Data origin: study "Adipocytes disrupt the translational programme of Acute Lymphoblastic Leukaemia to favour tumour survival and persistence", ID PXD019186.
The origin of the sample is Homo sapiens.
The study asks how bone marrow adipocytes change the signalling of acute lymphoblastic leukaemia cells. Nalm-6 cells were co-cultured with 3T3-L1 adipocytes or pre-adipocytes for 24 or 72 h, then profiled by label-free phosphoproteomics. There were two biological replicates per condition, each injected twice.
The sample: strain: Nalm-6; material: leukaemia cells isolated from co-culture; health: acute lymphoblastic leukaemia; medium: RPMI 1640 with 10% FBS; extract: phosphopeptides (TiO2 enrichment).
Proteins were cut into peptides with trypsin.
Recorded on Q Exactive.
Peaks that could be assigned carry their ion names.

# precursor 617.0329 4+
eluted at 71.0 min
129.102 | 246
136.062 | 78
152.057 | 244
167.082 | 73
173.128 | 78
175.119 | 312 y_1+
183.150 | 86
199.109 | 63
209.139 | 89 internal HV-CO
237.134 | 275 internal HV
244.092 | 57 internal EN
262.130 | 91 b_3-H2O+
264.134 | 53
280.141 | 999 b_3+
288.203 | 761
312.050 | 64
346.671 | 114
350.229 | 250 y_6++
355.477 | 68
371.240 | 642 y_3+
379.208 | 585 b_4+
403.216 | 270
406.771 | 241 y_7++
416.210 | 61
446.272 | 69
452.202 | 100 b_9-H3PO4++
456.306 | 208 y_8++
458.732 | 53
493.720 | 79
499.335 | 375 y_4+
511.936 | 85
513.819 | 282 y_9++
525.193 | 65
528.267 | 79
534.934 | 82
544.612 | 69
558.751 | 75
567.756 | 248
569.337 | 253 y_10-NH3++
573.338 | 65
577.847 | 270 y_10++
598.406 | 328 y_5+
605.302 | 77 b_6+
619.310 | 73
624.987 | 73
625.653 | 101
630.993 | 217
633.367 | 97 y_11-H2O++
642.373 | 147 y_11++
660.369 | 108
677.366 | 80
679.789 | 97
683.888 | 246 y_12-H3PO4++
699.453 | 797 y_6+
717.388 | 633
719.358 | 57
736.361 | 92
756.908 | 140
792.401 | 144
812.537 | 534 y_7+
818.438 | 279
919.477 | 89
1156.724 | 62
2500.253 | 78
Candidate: AAHVPENS(+79.97)DT(+79.97)EQDVLTVKPVR
Estimated confidence: 0.99
Molecular formula: C98H163N29O41P2; Intensity explained: 57%; Source protein: Zinc finger protein 106 (ZNF106, Q9H2Y7); Position in protein: 1363-1383; Order taken from the database: A1-H3, P5-E6, N7-T10, P19-V20